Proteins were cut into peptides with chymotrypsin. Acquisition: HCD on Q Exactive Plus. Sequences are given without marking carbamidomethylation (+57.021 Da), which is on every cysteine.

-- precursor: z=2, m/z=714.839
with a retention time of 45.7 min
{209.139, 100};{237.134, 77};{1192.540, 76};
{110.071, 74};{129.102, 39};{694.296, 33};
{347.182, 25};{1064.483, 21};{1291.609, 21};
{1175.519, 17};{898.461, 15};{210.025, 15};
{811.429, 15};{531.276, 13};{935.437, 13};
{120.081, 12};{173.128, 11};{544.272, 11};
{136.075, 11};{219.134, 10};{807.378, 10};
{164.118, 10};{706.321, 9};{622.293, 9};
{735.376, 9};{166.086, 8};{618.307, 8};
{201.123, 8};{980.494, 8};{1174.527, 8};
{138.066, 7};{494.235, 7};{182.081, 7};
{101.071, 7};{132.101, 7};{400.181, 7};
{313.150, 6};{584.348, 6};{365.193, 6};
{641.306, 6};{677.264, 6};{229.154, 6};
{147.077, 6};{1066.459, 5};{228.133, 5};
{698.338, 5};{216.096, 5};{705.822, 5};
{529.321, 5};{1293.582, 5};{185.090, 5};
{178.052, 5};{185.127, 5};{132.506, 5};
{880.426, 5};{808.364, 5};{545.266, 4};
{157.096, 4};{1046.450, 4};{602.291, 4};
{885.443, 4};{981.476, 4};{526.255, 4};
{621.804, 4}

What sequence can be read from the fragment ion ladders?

The precursor appears at m/z 714.839 with charge 2+; its neutral mass is 1427.663 Da.

y ions: C-terminus first, starting mass water plus a proton (19.018):
y1 166.086: +147.068 = F
y? 694.296: +528.210 = an open gap
y? 807.378: +113.082 = L/I
y? 935.437: +128.059 = Q
y? 1064.483: +129.046 = E
y? 1192.540: +128.057 = Q
y? 1291.609: +99.069 = V
Delta mass, final y ion to intact peptide (MH+): 137.06 = H

b ions, from the N-terminus, starting at a proton (1.007):
b2 237.134: +236.127 = possibly H + V (order not shown)
b3 365.193: +128.059 = Q
b4 494.235: +129.042 = E
b5 622.293: +128.058 = Q
b6 735.376: +113.083 = L/I

So far the sequence reads HVQEQL<gap 528.210>F, with masses in place of the unread parts. Mass does not tell L from I, so L stands for either.

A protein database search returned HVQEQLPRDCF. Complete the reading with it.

The gap of 528.210 is PRDC(+57.02), calculated 528.211.
Whole peptide: calculated 1427.662 Da, measured 1427.663.

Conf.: confident, 99%
Annotation:
166.086  y1
694.296  y5
807.378  y6
935.437  y7
1064.483  y8
1192.540  y9
1291.609  y10
237.134  b2
365.193  b3
494.235  b4
622.293  b5
735.376  b6
677.264  y5-NH3
1174.527  y9-H2O
1175.519  y9-NH3
347.182  b3-H2O
209.139  a2
706.321  precursor-NH3++
228.133  internal-VQ
101.071  Imm-Q
110.071  Imm-H
120.081  Imm-F